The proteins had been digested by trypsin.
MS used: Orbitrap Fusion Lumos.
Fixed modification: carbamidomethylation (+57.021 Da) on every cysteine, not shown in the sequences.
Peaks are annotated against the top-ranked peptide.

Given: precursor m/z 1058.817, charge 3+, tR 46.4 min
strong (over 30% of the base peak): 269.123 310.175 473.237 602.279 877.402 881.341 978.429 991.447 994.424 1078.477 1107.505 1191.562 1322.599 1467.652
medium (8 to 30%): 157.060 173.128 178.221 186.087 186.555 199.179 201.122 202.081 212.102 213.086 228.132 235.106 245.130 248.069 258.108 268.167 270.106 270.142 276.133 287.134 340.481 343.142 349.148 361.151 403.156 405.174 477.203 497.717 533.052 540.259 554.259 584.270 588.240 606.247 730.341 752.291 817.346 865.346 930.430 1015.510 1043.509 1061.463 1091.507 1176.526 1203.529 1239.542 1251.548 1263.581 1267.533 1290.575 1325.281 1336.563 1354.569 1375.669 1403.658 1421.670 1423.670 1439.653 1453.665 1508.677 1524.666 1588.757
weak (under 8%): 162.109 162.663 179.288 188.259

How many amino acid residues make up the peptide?
The peptide has 26 residues.

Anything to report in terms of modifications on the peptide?
Yes, the peptide has oxidation on M3.

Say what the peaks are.
b8 994.424
y8 1078.477
b9 1107.505
y10 1322.599
b7 881.341
y9 1191.562
y3 473.237
y4 602.279
y6 877.402
y7 991.447
b12 1467.652
internal GQT-H2O 269.123
y2 310.175
internal LCS-H2O 343.142
y5 730.341
b10 1267.533
b11 1354.569
internal SL-CO 173.128
b9-CH4SO 1043.509
b13 1524.666
y11 1421.670
internal SNF 349.148
b7-CH4SO 817.346
b11-H2O 1336.563
b8-CH4SO 930.430
internal GQT 287.134
internal GQ 186.087
a10 1239.542
b9++ 554.259
internal QE 258.108
a12 1439.653
internal SL 201.122
y11-H2O 1403.658
b8++ 497.717
internal LCS 361.151
b11-CH4SO 1290.575
internal CS 248.069
internal FQ 276.133
a2 235.106
internal FQE 405.174
internal MI 245.130
internal SNFQ 477.203
y4-H2O 584.270
internal SN 202.081

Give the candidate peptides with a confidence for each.
1) DFM(ox)DRAELLCSLGQTVMISNFQEYYK	99%

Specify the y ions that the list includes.
y2, y3, y4, y5, y6, y7, y8, y9, y10 and y11.